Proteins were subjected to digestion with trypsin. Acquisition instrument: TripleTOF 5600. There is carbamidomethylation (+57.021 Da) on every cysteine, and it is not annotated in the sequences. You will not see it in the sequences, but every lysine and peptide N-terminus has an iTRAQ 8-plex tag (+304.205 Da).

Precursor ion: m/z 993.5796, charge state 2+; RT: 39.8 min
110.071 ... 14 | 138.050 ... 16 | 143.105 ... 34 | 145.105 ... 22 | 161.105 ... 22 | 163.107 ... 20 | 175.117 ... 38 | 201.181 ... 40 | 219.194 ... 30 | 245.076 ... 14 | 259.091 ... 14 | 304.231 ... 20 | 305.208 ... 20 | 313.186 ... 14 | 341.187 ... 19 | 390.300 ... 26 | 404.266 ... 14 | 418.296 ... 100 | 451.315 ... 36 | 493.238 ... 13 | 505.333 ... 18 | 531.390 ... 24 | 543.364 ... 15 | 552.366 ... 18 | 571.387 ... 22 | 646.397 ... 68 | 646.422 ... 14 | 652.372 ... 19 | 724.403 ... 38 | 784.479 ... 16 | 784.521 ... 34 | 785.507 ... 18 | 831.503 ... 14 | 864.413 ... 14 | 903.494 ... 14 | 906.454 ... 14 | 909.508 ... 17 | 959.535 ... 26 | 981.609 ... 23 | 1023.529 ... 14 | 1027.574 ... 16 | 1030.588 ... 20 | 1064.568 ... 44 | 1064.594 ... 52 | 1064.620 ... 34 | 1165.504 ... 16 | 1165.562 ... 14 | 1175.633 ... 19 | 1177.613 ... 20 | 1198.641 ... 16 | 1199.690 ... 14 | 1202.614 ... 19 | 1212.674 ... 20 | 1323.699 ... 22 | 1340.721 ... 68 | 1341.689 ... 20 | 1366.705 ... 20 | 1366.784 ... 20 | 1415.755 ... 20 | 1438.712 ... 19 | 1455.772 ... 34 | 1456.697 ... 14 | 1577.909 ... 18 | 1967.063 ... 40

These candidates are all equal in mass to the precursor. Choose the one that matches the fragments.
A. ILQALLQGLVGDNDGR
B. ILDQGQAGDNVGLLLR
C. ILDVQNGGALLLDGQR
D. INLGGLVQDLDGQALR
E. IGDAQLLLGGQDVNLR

Option B, ILDQGQAGDNVGLLLR. Per candidate, the matched b and y ions number 4 for A, 14 for B, 6 for C, 3 for D and 2 for E.

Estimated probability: 0.99
Annotated peaks:
ion	m/z
y1	175.117
a1	390.300
b1	418.296
b2	531.390
y5	571.387
b3	646.397
b5	831.503
b6	959.535
y10	1027.574
b7	1030.588
b9	1202.614
y12	1212.674
y13-NH3	1323.699
y13	1340.721
b11	1415.755
y14-NH3	1438.712
y14	1455.772